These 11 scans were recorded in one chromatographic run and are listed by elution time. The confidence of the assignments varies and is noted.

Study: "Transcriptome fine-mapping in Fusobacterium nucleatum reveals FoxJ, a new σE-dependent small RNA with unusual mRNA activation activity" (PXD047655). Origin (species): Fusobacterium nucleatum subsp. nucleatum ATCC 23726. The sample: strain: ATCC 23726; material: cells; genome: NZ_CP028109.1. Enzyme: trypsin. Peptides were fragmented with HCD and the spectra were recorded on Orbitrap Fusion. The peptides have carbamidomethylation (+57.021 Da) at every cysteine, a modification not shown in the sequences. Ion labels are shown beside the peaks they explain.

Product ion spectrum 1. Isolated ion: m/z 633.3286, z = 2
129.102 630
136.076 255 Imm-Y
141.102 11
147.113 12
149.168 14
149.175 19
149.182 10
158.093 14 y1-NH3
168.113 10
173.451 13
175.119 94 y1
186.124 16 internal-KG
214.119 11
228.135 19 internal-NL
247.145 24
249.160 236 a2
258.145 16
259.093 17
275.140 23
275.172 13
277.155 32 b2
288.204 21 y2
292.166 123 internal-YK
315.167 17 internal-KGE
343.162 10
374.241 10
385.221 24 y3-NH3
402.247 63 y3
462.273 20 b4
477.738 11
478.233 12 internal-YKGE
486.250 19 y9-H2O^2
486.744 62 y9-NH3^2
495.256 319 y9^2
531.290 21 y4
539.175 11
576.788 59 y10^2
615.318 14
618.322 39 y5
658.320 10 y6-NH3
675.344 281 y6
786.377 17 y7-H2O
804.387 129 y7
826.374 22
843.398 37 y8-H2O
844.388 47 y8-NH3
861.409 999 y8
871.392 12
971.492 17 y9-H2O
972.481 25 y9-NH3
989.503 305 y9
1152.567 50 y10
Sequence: IYKGEGSENLR
ID confidence: almost certain
Molecular formula: C54H88N16O19
Precursor mass error: +1.2 ppm
Protein match: Outer membrane protein (HMPREF0397_1296, D5RDL1)
Species: Fusobacterium nucleatum

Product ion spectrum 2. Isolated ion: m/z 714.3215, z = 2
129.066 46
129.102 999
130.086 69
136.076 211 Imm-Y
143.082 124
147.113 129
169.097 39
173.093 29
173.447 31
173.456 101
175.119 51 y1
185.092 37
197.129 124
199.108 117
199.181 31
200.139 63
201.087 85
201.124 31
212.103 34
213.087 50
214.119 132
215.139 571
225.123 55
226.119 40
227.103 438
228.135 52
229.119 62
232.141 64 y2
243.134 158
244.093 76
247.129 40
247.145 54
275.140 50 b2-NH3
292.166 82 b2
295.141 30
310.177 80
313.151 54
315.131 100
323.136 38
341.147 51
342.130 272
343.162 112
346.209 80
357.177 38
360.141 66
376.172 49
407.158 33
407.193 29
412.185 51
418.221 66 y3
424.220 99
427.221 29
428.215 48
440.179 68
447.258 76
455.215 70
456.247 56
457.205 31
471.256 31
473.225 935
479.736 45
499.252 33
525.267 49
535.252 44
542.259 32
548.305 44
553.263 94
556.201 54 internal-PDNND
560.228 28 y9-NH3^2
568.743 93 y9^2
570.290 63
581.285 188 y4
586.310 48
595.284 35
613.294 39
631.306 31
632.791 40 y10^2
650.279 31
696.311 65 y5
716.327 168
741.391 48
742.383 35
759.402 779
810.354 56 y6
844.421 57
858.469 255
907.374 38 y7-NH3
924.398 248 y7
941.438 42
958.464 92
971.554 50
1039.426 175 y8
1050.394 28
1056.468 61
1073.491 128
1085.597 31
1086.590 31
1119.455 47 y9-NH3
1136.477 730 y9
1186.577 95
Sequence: YKPDNNDYWGR
ID confidence: almost certain
Molecular formula: C64H86N18O20
Precursor mass error: +1.3 ppm
Protein match: Outer membrane protein (HMPREF0397_1296, D5RDL1)
Species: Fusobacterium nucleatum
Probably co-isolated: EIIDNKYENYK [z=2] - y1 147.11, b2 243.13, y2 310.18, y3 424.22, y4 553.26, y5 716.33, y6 844.42, y7 958.46, y8 1073.49, y9 1186.58

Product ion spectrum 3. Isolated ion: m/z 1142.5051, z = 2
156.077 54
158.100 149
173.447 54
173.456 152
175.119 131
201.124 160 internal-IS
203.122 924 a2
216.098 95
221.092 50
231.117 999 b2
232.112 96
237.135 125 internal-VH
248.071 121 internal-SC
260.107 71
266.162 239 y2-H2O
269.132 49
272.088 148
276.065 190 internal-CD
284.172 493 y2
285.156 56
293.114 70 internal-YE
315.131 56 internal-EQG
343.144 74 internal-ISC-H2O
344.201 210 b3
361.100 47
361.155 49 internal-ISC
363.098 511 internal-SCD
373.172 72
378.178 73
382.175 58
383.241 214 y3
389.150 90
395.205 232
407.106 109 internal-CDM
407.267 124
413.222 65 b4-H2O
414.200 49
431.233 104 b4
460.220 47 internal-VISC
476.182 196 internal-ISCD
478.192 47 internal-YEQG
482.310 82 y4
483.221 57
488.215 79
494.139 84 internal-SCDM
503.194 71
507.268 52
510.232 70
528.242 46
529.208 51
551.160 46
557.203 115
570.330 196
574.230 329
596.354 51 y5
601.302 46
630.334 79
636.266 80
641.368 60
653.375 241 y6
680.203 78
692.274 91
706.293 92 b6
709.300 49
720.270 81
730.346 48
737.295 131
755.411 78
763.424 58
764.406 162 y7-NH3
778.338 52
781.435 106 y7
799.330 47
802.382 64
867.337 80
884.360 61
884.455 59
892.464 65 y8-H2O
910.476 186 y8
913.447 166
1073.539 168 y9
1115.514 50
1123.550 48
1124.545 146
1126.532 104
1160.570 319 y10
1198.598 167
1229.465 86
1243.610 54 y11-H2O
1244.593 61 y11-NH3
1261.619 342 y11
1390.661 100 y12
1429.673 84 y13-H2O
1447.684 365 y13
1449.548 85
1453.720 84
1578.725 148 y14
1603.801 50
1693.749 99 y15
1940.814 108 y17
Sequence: MVISCDMGETSYEQGNVVHK
ID confidence: almost certain
Molecular formula: C94H150N26O34S3
Precursor mass error: -0.6 ppm
Protein match: 3-oxoacyl-[acyl-carrier-protein] reductase (fabG, D5RE93)
Species: Fusobacterium nucleatum

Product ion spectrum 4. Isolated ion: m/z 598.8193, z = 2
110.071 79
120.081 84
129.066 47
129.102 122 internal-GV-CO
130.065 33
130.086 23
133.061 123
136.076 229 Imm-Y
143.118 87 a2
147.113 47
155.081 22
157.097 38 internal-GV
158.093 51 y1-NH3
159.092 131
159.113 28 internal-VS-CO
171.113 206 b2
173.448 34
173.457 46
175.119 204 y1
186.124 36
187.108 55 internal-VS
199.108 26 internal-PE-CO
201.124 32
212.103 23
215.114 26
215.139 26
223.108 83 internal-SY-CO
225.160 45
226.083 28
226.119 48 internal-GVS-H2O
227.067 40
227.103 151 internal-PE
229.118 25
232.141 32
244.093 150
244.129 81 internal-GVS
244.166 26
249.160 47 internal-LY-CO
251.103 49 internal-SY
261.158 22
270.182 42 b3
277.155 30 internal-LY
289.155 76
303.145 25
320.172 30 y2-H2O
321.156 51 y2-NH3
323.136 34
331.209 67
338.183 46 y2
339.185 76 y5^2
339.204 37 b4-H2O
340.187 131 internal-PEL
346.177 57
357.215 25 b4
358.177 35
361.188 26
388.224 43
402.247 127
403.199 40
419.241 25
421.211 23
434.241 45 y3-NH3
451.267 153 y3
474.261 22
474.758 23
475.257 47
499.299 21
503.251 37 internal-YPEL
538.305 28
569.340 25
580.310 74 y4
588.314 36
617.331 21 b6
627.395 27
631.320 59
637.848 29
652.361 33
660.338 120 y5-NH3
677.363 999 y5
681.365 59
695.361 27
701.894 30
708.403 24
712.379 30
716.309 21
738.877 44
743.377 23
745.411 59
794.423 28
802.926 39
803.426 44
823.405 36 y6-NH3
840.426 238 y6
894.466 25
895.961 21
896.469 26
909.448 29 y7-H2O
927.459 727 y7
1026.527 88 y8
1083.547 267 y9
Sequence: LGVSYPELYR
ID confidence: almost certain
Molecular formula: C56H85N13O16
Precursor mass error: +0.3 ppm
Protein match: Pyruvate, phosphate dikinase (ppdK, D5RDT8)
Species: Fusobacterium nucleatum

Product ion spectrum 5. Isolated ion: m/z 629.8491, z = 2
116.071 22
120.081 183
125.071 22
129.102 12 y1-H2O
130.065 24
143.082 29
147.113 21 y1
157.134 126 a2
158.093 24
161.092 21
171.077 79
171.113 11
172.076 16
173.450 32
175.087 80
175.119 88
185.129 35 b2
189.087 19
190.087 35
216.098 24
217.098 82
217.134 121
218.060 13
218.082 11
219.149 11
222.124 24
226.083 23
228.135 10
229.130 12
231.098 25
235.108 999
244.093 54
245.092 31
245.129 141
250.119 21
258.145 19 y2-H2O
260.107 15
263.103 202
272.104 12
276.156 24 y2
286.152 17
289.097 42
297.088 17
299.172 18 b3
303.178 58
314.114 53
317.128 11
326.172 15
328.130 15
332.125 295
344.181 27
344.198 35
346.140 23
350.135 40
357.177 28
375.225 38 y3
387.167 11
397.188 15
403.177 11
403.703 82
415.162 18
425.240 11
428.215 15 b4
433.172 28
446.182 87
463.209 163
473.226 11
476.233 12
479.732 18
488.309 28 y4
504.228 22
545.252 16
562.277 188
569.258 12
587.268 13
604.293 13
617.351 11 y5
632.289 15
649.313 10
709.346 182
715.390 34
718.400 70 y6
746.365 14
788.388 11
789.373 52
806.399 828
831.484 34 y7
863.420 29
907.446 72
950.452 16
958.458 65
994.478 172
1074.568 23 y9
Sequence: AINEITEIVEK
ID confidence: about even
Other candidates: ALNEITEIVEK (about even)
Probably co-isolated: DFSTPFVCGAR [z=2] - y1 175.12, b2 263.10, y3 303.18, b3 350.14, y4 463.21, y5 562.28, y6 709.35, y7 806.40, y8 907.45, y9 994.48

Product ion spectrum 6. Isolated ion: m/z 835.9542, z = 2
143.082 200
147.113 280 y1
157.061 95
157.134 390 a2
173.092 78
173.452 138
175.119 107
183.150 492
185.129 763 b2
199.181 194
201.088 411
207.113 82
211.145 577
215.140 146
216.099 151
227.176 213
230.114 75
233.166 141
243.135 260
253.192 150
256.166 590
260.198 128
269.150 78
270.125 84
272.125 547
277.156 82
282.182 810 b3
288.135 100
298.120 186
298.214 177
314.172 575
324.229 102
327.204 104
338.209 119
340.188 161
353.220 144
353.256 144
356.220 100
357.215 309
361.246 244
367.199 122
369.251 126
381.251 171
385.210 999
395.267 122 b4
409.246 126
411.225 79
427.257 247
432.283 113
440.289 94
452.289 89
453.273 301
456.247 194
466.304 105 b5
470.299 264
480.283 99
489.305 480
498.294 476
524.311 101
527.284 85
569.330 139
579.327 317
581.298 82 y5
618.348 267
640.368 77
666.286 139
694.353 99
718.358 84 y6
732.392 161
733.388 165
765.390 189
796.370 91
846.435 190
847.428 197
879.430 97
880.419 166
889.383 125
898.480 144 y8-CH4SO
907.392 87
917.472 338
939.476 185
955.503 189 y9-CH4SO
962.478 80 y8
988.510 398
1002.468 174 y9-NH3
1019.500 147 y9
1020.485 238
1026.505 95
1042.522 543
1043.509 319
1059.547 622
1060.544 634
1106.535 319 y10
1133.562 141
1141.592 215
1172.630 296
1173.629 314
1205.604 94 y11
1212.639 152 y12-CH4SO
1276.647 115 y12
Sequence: ALPLAVSGPFHSSLM(+15.99)K
ID confidence: more likely than not
Other candidates: AIPLAVSGPFHSSLM(+15.99)K (less likely)

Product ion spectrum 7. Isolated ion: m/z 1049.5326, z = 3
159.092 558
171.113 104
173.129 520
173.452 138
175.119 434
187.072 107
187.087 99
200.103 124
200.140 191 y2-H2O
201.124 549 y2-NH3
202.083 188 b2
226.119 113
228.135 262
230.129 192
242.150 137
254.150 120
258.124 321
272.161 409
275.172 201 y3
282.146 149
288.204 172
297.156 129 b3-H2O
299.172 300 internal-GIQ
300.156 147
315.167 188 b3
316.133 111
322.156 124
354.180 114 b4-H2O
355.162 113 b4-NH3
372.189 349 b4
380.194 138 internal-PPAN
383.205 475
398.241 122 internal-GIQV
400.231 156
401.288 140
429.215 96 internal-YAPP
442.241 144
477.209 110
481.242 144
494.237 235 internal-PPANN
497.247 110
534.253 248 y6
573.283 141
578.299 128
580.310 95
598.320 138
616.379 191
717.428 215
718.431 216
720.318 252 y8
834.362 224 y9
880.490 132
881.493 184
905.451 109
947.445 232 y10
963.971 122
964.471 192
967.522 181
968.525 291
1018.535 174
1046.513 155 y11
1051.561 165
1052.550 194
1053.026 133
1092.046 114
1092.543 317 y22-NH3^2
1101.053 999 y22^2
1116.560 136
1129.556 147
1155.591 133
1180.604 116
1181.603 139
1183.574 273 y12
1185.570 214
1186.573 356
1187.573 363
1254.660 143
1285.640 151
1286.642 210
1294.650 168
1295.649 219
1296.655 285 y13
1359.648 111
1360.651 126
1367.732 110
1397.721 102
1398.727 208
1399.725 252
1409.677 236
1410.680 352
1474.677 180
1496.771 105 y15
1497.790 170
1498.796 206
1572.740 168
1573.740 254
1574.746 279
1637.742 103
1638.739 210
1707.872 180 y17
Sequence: NSIGIQVYAPPANNPNTVIHVINGESGDGAK
ID confidence: highly likely
Molecular formula: C136H216N40O46
Precursor mass error: -1.0 ppm
Protein match: Autotransporter domain-containing protein (HMPREF0397_1624, D5REI9)
Species: Fusobacterium nucleatum

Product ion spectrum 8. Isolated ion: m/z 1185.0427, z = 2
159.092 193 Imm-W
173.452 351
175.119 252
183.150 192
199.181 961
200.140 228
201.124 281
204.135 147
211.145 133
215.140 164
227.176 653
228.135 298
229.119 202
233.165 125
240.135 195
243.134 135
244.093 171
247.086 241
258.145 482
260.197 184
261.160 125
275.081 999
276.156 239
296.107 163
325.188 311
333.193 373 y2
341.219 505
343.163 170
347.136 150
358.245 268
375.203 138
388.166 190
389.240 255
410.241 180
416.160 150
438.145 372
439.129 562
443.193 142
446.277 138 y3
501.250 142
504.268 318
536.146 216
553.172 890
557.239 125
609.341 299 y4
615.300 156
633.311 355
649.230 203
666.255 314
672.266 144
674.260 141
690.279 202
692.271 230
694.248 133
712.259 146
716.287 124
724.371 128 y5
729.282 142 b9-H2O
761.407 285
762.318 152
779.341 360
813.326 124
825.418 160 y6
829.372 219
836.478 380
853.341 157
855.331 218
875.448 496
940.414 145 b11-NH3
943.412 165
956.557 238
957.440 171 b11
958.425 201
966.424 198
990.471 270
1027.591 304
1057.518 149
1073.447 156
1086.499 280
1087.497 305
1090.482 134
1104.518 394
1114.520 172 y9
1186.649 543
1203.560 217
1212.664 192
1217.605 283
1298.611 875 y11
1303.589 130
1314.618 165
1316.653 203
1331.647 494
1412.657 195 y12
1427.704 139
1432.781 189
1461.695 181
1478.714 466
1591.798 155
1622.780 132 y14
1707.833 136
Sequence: GTESGGSGNPINPSGTMTDYLWK
ID confidence: highly likely
Molecular formula: C101H153N27O37S
Precursor mass error: +2.8 ppm
Protein match: Type I site-specific deoxyribonuclease, HsdR family (hsdR, D5RDS3)
Species: Fusobacterium nucleatum

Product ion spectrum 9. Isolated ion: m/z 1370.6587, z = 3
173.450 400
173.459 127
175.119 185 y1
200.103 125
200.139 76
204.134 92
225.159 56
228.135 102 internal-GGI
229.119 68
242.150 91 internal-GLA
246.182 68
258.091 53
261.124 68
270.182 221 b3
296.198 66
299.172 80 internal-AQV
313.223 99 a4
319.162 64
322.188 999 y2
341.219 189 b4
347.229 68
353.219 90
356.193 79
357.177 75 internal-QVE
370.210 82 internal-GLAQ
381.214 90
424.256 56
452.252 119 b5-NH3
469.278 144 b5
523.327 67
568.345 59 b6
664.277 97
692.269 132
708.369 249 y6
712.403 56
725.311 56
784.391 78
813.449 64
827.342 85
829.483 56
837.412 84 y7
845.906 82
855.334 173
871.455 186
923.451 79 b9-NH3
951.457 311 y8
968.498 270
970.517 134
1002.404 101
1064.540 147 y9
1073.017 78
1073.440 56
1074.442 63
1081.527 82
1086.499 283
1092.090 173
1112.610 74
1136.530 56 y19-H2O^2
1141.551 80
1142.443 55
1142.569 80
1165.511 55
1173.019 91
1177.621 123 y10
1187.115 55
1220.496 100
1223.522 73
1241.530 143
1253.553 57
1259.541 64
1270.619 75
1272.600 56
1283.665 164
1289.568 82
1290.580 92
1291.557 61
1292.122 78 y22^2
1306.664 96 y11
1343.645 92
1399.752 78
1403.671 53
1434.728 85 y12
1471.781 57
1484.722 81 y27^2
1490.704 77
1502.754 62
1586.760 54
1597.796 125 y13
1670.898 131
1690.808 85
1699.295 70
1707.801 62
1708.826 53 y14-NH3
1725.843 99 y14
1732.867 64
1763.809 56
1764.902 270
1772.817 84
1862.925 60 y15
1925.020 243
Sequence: VGLAQVEENSDGGISAGHVEPNSHQYQELINEGTIDFR
ID confidence: highly likely
Molecular formula: C175H269N51O64
Precursor mass error: +4.4 ppm
Protein match: Autotransporter beta-domain protein (HMPREF0397_1159, D5RD74)
Species: Fusobacterium nucleatum

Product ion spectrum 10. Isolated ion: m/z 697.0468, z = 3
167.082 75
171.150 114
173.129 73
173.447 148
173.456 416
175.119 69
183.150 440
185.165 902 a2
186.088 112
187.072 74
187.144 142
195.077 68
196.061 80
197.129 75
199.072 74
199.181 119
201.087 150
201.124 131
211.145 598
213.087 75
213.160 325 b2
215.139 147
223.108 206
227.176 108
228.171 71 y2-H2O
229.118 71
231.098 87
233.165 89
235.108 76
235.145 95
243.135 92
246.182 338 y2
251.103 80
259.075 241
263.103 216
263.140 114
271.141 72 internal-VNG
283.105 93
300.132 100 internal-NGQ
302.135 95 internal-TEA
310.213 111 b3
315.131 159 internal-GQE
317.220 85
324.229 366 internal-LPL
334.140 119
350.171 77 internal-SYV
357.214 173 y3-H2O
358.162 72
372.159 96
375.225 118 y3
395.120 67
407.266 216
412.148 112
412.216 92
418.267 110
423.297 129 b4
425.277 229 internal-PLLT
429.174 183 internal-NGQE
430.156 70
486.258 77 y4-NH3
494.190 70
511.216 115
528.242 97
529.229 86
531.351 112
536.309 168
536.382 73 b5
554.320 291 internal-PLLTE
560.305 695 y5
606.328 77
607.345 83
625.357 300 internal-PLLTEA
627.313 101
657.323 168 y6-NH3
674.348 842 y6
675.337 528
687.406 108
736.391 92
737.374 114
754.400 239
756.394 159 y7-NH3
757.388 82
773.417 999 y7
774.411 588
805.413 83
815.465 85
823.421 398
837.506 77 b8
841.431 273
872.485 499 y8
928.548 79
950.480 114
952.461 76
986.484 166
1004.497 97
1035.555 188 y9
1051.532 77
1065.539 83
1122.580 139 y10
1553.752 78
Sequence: VLPLLTEAESYVVNGQEVK via the M+1 peak
ID confidence: highly likely
Molecular formula: C94H154N22O31

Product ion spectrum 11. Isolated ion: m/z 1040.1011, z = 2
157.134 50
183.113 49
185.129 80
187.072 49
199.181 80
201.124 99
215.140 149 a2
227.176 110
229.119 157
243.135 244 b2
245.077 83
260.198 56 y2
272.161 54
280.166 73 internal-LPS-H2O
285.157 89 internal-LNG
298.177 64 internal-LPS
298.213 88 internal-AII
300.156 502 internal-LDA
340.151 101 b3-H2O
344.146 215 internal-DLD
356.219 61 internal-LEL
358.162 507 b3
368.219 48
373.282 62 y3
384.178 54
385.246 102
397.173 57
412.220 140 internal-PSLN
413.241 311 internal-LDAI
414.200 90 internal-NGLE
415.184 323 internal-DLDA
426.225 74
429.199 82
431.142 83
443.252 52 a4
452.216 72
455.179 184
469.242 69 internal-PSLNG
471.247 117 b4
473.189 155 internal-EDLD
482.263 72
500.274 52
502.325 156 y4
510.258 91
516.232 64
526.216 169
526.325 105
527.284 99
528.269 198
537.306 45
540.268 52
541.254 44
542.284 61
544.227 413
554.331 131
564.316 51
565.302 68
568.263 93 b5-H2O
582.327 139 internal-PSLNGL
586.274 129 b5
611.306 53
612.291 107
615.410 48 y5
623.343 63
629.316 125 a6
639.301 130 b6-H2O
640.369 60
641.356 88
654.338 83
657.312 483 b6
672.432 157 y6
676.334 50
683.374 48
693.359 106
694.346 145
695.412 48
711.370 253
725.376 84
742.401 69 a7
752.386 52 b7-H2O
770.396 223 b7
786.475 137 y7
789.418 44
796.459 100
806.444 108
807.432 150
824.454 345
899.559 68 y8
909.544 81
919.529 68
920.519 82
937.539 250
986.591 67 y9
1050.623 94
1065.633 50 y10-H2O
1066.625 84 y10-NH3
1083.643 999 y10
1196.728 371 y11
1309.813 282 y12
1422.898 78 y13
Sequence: IEDLDAIILPSLNGLELIK
ID confidence: almost certain
Molecular formula: C95H163N21O30
Precursor mass error: +0.1 ppm
Protein match: Sigma-54 interaction domain protein (atoC, D5RBS7)
Species: Fusobacterium nucleatum